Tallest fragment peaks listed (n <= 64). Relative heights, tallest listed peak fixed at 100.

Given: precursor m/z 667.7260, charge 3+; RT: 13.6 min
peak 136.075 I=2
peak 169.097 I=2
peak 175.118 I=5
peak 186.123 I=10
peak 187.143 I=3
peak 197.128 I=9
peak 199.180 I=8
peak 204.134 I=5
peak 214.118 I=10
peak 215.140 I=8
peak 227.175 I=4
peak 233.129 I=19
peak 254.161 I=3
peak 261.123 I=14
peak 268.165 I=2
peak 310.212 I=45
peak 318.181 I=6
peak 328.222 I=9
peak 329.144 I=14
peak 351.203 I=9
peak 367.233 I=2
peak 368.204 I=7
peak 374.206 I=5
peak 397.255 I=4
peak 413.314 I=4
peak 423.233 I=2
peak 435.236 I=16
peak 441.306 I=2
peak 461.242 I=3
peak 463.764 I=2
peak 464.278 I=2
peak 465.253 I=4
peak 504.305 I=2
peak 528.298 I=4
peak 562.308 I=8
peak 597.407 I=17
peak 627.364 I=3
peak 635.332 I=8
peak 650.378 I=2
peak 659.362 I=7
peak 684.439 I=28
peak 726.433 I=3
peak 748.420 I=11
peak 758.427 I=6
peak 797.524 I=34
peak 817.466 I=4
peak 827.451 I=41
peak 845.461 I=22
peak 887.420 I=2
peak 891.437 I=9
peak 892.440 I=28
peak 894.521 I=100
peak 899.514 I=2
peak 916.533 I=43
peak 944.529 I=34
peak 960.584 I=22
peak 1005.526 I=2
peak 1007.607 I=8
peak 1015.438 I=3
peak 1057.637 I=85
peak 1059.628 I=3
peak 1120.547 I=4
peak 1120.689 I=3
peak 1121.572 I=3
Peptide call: RPNPPPVSVPYLSPLVLR - firm
Modified residues: none
Elemental formula: C94H153N25O23
Calculated monoisotopic mass: 2000.1571 Da
Matched intensity: 59%
Cleavages seen: 13 of 17
Precursor neutral mass: 2000.156 Da
Order taken from the database: R1-P2, P14-L17
Peaks accounted for: [(1057.64, "y9"), (310.21, "PLV internal"), (916.53, "a9"), (827.45, "b8-H2O"), (944.53, "b9"), (797.52, "y7"), (684.44, "y6"), (960.58, "y8"), (845.46, "b8"), (233.13, "b4^2+"), (597.41, "y5"), (261.12, "PY internal"), (197.13, "PV internal"), (562.31, "b5"), (368.20, "b3"), (659.36, "b6"), (758.43, "b7"), (374.21, "PYL internal"), (175.12, "y1"), (817.47, "a8"), (465.25, "b4"), (254.16, "b2"), (461.24, "PYLS internal"), (463.76, "b9-H2O^2+"), (423.23, "b8^2+"), (136.08, "Imm-Y")]

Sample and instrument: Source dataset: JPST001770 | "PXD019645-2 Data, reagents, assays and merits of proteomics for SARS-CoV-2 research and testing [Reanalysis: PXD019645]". The proteins were cleaved with trypsin. Measured on Orbitrap Fusion Lumos.